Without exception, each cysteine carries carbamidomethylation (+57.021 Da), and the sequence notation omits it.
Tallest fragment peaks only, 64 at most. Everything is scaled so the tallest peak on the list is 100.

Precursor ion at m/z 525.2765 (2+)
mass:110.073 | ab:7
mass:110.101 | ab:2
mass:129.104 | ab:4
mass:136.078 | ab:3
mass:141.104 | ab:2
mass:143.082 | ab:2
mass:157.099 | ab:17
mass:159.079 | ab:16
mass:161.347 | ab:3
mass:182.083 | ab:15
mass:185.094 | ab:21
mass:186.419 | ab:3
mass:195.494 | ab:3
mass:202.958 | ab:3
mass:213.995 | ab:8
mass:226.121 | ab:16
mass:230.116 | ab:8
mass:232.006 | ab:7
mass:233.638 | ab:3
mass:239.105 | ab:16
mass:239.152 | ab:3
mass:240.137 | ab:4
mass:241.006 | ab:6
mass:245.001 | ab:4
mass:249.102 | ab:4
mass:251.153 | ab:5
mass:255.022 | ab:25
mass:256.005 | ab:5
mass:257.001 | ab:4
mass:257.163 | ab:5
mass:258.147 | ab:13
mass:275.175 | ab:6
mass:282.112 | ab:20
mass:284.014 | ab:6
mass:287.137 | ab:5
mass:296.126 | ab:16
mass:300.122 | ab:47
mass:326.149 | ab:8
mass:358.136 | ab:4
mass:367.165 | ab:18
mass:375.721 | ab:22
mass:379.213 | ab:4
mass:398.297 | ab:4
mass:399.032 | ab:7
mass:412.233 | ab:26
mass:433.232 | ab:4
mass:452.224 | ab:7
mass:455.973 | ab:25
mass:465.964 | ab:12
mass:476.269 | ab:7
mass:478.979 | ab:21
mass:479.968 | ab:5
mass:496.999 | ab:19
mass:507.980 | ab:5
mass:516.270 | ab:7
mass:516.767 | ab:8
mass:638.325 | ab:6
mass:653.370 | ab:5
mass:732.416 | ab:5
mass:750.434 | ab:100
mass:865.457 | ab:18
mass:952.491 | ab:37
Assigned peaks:
- y2 +QK, 275.18
- y3 +H, 412.23
- y5 +QL, 653.37
- y6 +P, 750.43
- y6 2+, 375.72
- y7 +D, 865.46
- y7 2+, 433.23
- y8 +S, 952.49
- b2 +PS, 185.09
- b3 +D, 300.12
- b6 +PQL, 638.33
- b8 2+ +HQ, 452.22
- y1-H2O, 129.10
- y2-H2O, 257.16
- y2-NH3, 258.15
- b3-H2O, 282.11
- a2, 157.10
- prec-H2O 2+, 516.27
- prec-NH3 2+, 516.77
- internal-PQ, 226.12
- internal-LH, 251.15
- internal-QLH, 379.21
- internal-PQLH, 476.27
- imm H, 110.07
Best hit: PSDPQLHQK
Match probability: 99%
Competing matches: none
Chemical formula: C45H72N14O15
Species: Homo sapiens
Residues the ladder does not order: Q5-L6

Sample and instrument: Taxon: Homo sapiens. Fragmentation was done with HCD.